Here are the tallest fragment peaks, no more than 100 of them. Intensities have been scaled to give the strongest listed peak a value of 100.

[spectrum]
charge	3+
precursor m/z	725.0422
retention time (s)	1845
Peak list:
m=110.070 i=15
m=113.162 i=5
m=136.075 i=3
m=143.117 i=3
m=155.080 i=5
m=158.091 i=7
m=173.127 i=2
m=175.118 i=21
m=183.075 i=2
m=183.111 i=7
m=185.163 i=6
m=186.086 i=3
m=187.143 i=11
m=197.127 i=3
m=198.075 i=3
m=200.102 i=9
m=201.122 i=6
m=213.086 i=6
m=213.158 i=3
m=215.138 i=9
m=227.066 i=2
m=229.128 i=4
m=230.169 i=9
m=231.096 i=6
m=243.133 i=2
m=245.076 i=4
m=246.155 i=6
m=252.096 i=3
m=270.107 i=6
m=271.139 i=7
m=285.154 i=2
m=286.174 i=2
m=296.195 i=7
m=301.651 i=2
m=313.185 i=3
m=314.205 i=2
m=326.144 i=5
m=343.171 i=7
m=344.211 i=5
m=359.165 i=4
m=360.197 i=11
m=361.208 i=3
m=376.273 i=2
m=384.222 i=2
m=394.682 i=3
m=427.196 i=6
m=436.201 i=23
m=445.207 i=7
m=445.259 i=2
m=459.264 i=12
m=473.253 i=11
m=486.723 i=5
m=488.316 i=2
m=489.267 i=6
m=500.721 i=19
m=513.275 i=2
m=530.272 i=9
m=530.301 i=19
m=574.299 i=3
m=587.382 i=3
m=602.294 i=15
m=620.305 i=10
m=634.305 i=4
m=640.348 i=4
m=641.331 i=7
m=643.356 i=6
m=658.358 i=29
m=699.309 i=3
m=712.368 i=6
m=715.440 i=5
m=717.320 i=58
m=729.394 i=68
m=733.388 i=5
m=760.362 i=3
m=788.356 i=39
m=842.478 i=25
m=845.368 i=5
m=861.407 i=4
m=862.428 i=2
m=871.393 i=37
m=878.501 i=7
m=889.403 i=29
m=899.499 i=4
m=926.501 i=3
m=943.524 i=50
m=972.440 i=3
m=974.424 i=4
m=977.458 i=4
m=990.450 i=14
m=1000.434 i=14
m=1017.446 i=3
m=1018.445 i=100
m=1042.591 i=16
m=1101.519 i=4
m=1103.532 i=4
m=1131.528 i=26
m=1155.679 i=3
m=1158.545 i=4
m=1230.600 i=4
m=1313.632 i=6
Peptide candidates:
1) [+229.1629]-NEEDATELVTLAQAVNAR (0.99)
Modified residues: a TMT 6/10/11-plex tag on the N-terminus
Monoisotopic mass: 2172.1225 Da
Matched intensity: 79%
Order not shown by the fragments: none
Peak identities: 158.091 is y1-NH3, 173.127 is int VT-CO, 175.118 is y1, 183.111 is int VT-H2O, 185.163 is int LV-CO, 186.086 is int NA, 187.143 is int TL-CO, 197.127 is int TL-H2O, 200.102 is int AQ, 201.122 is int VT, 213.086 is int TE-H2O, 213.158 is int LV, 215.138 is int TL, 227.066 is int ED-H2O, 229.128 is y2-NH3, 230.169 is whole tag, 231.096 is int TE, 243.133 is int EL, 245.076 is int ED, 246.155 is y2, 271.139 is int AQA, 285.154 is int AVN, 286.174 is int TLA, 296.195 is int LVT-H2O, 313.185 is int LAQ, 314.205 is int LVT, 343.171 is y3-NH3, 344.211 is b1, 360.197 is y3, 384.222 is int LAQA, 445.259 is a2, 459.264 is y4, 473.253 is b2, 513.275 is y5-NH3, 530.301 is y5, 574.299 is a3, 602.294 is b3, 641.331 is y6-NH3, 658.358 is y6, 699.309 is b4-H2O, 712.368 is y7-NH3, 717.320 is b4, 729.394 is y7, 760.362 is a5, 788.356 is b5, 842.478 is y8, 861.407 is a6, 871.393 is b6-H2O, 889.403 is b6, 926.501 is y9-NH3, 943.524 is y9, 990.450 is a7, 1000.434 is b7-H2O, 1018.445 is b7, 1042.591 is y10, 1103.532 is a8, 1131.528 is b8, 1155.679 is y11, 1230.600 is b9, 1313.632 is b10-H2O

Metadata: enzyme=trypsin. Which fragmentation method? HCD.